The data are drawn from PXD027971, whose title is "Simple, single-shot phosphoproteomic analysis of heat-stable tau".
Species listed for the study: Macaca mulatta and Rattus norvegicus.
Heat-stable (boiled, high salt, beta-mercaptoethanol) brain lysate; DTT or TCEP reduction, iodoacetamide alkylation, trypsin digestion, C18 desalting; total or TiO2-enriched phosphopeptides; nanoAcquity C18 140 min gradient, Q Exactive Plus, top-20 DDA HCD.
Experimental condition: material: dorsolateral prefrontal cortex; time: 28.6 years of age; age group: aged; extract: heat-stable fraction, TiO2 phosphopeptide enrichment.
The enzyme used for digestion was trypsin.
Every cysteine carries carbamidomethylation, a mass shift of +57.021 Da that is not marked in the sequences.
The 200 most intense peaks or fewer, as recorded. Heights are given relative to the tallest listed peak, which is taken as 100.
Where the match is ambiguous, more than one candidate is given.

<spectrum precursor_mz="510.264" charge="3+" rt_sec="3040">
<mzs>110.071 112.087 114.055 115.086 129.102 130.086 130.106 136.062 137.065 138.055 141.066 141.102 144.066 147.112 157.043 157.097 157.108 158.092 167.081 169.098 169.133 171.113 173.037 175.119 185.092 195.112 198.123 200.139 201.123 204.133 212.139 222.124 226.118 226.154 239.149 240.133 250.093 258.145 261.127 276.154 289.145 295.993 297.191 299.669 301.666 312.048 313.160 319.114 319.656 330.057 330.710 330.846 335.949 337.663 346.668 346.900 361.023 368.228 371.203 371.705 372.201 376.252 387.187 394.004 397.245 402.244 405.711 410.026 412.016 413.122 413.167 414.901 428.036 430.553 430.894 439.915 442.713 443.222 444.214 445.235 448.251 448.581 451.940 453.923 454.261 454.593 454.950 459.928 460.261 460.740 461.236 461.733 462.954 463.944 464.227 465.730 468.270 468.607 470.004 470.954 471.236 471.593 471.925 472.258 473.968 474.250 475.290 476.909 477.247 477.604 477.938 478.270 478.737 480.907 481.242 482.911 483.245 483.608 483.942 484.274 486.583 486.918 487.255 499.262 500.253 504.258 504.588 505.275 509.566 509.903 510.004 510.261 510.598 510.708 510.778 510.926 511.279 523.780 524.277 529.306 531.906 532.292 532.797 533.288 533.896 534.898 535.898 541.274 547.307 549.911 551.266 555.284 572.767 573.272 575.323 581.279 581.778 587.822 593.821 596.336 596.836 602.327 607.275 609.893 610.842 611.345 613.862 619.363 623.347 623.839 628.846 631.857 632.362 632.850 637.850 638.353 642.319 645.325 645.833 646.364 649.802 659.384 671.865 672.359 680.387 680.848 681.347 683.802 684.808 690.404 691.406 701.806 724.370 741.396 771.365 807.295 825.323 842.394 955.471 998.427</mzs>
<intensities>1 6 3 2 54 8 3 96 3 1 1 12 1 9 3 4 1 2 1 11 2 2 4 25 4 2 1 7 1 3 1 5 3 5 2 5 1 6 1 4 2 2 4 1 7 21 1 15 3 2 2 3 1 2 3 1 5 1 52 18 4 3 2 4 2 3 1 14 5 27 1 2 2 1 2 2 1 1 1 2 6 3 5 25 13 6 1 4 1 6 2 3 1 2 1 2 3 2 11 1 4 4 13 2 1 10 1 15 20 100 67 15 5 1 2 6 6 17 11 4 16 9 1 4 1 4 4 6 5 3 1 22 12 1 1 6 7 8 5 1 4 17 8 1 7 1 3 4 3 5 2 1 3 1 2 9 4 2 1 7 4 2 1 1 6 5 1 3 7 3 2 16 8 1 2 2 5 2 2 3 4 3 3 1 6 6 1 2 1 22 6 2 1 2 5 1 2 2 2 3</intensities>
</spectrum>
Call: APAKPRS[Phospho]PPRSER
Assignment confidence: near certain, 99%
Theoretical neutral mass: 1527.7671 Da
Explained intensity: 41%
Bonds covered: 7 of 12
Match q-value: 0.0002
Source protein: Myelin associated oligodendrocyte basic protein (MOBP, A0A5F7ZX26)
Protein positions: 93-105
Protein's organism: Macaca mulatta
Neutral mass: 1527.770 Da
What each peak is: 175.119 y1, 741.396 y6, 371.203 y6 2+, 581.279 y9 2+, 645.325 y10 2+, 430.553 y10 3+, 680.848 y11 2+, 486.583 y12 3+, 169.098 b2, 240.133 b3, 368.228 b4, 443.222 b8 2+, 157.108 y1-H2O, 158.092 y1-NH3, 724.370 y6-NH3, 405.711 y7-H3PO4 2+, 532.292 y9-H3PO4 2+, 572.767 y9-NH3 2+, 596.336 y10-H3PO4 2+, 631.857 y11-H3PO4 2+, 680.387 y12-H3PO4 2+, 222.124 b3-H2O, 448.251 b5-NH3, 690.404 b7-H3PO4, 771.365 b7-NH3, 628.846 b12-H3PO4 2+, 141.102 a2, 212.139 a3, 477.604 p-H3PO4 3+, 504.258 p-H2O 3+, 504.588 p-NH3 3+, 510.261 p 3+, 297.191 int(PAK), 112.087 Imm-R-NH3, 371.705 y6 2+ iso1, 477.938 p-H3PO4 3+ iso1, 478.270 p-H3PO4 3+ iso2, 486.918 y12 3+ iso1, 487.255 y12 3+ iso2, 510.598 p 3+ iso1, 532.797 y9-H3PO4 2+ iso1, 573.272 y9-NH3 2+ iso1, 581.778 y9 2+ iso1, 596.836 y10-H3PO4 2+ iso1, 632.362 y11-H3PO4 2+ iso1, 645.833 y10 2+ iso1, 681.347 y11 2+ iso1, 691.406 b7-H3PO4 iso1